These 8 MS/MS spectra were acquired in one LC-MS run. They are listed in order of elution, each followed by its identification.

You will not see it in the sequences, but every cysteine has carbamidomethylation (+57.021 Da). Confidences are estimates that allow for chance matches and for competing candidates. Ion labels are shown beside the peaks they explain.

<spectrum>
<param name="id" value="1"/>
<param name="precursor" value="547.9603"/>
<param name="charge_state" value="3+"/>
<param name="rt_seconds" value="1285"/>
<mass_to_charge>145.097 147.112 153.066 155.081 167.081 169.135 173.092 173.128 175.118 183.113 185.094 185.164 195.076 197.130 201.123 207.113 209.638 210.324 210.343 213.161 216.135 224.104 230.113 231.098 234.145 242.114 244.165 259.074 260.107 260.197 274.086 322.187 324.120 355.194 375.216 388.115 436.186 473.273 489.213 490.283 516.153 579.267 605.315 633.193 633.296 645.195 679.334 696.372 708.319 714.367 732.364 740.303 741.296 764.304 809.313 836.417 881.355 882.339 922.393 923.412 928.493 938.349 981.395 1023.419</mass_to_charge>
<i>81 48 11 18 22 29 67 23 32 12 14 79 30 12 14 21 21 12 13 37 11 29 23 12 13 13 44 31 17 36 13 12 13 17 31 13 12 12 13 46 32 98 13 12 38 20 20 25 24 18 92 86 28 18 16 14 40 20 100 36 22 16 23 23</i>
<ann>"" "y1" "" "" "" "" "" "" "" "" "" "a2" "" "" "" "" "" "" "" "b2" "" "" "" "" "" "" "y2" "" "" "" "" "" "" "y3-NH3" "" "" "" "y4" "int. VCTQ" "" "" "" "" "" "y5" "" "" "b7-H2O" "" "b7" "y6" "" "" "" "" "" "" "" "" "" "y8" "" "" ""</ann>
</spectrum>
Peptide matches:
#1 VLTQASNPVVCTQPK [0.99]

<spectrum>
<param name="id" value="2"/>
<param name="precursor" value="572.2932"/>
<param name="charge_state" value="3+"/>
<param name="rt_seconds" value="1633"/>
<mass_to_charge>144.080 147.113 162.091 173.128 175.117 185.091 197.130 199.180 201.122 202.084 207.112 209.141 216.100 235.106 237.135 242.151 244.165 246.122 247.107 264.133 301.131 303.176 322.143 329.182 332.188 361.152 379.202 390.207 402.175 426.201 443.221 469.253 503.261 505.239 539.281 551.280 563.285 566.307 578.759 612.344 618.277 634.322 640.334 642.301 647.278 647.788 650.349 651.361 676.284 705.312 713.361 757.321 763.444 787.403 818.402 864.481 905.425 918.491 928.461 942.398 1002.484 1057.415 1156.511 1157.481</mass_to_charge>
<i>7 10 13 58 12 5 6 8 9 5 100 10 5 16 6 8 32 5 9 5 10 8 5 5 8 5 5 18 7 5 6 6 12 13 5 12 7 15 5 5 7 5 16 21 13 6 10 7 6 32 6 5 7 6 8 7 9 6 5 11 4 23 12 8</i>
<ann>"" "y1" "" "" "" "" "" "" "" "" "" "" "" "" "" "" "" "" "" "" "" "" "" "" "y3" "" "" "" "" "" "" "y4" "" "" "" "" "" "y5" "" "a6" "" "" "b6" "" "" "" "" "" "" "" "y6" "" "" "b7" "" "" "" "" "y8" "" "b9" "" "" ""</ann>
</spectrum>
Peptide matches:
#1 GRLPSEFSQFPHGQK [0.90]
Further peaks fit a co-eluting peptide: QISNLQQSISDAEQR [z=3] - 175.117 is y1; 303.176 is y2; 443.221 is b4; 618.277 is y5; 705.312 is y6; 905.425 is y8

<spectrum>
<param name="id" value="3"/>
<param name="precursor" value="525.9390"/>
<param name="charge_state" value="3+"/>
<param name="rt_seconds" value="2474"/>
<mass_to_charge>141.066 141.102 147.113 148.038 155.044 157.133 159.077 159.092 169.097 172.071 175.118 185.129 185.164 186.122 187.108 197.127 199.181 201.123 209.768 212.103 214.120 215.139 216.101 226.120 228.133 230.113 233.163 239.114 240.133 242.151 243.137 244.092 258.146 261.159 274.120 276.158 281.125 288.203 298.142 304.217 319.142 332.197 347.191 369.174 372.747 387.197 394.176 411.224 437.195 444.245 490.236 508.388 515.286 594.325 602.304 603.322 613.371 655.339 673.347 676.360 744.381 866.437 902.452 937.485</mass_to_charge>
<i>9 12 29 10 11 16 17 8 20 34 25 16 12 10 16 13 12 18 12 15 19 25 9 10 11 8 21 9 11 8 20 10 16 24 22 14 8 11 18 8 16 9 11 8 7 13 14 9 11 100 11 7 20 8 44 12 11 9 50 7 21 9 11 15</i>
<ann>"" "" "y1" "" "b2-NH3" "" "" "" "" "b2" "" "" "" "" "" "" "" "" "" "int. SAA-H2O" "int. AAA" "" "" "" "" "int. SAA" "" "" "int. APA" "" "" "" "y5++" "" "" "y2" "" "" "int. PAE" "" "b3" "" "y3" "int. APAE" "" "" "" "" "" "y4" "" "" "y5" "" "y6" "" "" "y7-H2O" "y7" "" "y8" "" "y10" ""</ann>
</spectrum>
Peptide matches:
#1 GNFLELSAAASAPAEK [0.99]

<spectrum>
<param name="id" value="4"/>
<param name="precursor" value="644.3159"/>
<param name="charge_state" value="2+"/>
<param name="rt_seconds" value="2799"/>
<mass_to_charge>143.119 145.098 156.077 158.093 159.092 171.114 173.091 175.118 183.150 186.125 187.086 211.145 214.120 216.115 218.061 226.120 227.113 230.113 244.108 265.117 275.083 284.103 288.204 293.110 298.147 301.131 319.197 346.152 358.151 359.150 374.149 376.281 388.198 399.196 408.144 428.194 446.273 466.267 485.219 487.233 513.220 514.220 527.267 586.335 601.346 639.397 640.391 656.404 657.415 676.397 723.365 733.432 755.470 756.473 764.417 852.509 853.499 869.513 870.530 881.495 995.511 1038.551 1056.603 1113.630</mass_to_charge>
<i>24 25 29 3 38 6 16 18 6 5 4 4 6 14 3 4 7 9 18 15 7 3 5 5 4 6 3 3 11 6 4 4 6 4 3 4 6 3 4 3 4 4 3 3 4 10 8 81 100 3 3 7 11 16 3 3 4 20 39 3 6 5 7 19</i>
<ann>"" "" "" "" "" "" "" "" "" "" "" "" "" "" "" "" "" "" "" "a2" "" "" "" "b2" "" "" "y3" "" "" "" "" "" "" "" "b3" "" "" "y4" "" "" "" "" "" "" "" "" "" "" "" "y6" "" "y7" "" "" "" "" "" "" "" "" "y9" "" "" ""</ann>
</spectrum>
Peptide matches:
#1 YEDFGPLFTAK [0.90]

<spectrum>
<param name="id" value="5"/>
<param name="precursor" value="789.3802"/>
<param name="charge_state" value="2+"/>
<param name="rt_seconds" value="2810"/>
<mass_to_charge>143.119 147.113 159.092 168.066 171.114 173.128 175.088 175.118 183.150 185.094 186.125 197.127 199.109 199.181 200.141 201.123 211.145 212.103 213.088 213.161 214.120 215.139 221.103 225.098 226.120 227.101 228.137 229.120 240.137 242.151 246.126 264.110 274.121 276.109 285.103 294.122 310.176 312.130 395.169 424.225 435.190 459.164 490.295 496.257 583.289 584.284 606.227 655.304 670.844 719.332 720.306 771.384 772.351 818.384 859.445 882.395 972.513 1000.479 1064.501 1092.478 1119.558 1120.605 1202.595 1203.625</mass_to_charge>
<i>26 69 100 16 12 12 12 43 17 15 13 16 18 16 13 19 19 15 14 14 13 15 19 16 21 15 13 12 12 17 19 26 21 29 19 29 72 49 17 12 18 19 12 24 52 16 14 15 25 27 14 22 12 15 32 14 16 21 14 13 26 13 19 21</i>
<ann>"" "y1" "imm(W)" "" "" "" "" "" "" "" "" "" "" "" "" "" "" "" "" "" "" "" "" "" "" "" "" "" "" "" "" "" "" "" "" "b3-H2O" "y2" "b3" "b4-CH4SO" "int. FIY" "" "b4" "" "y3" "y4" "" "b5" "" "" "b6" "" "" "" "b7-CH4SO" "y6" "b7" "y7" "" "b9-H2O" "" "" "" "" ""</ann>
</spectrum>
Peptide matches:
#1 SSHM(+15.99)FIYISWYK [0.99]

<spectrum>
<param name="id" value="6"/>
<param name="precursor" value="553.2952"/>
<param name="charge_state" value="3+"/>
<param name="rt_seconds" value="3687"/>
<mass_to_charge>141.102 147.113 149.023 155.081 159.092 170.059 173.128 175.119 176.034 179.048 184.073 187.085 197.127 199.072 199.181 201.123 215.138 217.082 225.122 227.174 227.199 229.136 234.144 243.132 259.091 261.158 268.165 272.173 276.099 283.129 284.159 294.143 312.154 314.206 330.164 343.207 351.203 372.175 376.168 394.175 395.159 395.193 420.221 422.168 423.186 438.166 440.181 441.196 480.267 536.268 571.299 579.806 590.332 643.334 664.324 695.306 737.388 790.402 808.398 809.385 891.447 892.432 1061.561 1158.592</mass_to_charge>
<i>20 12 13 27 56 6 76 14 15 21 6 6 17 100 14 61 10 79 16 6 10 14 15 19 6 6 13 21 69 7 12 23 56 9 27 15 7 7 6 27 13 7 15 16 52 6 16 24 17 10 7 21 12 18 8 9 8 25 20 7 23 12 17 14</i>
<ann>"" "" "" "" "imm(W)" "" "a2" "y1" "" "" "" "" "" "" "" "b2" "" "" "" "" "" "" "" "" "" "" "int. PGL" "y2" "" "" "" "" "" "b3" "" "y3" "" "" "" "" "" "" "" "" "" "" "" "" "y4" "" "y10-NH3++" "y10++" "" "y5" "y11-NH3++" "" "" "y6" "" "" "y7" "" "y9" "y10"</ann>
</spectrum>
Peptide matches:
#1 SLLWPGLTFYHAPR [0.90]

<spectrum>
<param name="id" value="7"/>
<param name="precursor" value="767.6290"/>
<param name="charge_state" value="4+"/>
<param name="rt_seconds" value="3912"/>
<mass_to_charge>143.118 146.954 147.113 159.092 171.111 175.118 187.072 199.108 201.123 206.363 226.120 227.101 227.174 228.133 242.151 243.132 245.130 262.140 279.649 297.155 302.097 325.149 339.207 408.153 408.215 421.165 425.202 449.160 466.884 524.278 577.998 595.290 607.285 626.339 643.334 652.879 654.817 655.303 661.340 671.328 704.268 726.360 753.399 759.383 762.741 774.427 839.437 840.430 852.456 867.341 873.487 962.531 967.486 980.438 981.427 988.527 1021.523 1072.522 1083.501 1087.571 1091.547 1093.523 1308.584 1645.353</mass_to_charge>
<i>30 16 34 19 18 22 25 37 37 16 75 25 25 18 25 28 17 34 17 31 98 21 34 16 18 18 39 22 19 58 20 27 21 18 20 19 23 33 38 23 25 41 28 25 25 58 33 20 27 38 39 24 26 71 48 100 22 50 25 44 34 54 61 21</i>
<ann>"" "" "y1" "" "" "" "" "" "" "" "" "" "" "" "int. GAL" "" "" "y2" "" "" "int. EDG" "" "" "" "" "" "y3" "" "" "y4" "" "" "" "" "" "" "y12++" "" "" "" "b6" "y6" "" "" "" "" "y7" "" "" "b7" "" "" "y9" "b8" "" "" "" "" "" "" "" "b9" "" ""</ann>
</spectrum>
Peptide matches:
#1 FHGTCTYILLQSPQLPEDGALMAVYDK [0.90]

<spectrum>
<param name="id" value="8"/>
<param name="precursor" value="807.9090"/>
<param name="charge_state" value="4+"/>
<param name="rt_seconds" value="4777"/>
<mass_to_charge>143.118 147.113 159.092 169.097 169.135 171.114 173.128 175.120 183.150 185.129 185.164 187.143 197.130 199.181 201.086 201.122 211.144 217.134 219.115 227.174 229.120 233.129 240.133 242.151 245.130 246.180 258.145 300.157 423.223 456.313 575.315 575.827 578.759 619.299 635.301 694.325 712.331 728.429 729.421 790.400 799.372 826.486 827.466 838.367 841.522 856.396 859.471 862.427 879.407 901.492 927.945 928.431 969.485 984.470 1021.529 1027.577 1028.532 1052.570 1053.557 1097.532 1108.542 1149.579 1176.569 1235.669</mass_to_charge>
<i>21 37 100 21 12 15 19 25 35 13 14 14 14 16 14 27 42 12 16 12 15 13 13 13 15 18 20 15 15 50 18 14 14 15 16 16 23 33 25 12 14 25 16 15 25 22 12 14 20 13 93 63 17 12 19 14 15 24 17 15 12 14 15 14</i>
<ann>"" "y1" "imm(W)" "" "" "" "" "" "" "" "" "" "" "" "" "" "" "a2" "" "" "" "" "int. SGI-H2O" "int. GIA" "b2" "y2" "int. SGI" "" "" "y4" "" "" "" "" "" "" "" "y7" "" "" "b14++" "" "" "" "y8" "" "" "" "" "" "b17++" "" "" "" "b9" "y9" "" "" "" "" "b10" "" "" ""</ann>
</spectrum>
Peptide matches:
#1 FPAPVHICVSWESSSGIAEFWINGTPLVK [0.90]

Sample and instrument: The sample is from Homo sapiens. The study compares the proteome of whole ejaculate with the proteomes of seminal plasma and spermatozoa separated from the same ejaculate. The aim is to judge whether ejaculate can serve as a simple specimen for protein markers of male fertility. Semen came from three healthy normozoospermic fertile donors; each fraction was measured by label-free shotgun proteomics with technical replicate injections. The sample: material: whole ejaculate; clinical group: healthy normozoospermic fertile. The digestion used trypsin. For these measurements the instrument was Q Exactive HF.